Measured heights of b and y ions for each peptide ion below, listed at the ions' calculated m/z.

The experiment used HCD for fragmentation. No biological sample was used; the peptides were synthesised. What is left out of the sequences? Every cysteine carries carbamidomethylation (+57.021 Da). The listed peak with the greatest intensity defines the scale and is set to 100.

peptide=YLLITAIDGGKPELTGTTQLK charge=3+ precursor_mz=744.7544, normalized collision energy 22
147.113 7 y(1)
260.197 2 y(2)
277.155 62 b(2)
390.239 40 b(3)
503.323 15 b(4)
544.303 16 y(10)++
636.862 3 y(12)++
647.372 5 y(6)
665.372 16 y(13)++
675.408 7 b(6)
722.886 32 y(14)++
748.420 5 y(7)
779.428 34 y(15)++
814.946 30 y(16)++
865.470 100 y(17)++
922.012 53 y(18)++
923.004 9 b(18)++
978.554 89 y(19)++
1017.562 3 b(10)
1035.096 5 y(20)++
1087.599 7 y(10)
1145.656 4 b(11)

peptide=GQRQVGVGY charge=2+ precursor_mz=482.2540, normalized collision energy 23
182.081 27 y(1)
186.087 3 b(2)
239.103 87 y(2)
313.672 3 b(6)++
338.171 6 y(3)
342.188 4 b(3)
363.206 8 b(7)++
391.717 9 b(8)++
395.193 9 y(4)
470.247 5 b(4)
494.261 2 y(5)
569.315 25 b(5)
626.337 16 b(6)
725.405 100 b(7)
778.421 7 y(7)
782.427 27 b(8)

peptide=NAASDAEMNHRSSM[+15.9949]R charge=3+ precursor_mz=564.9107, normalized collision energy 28
175.119 1 y(1)
186.087 28 b(2)
257.124 12 b(3)
344.156 1 b(4)
395.193 1 y(6)++
452.214 2 y(7)++
459.183 1 b(5)
517.735 4 y(8)++
530.221 5 b(6)
582.256 5 y(9)++
617.774 18 y(10)++
675.288 19 y(11)++
718.804 75 y(12)++
754.322 100 y(13)++
789.841 8 y(14)++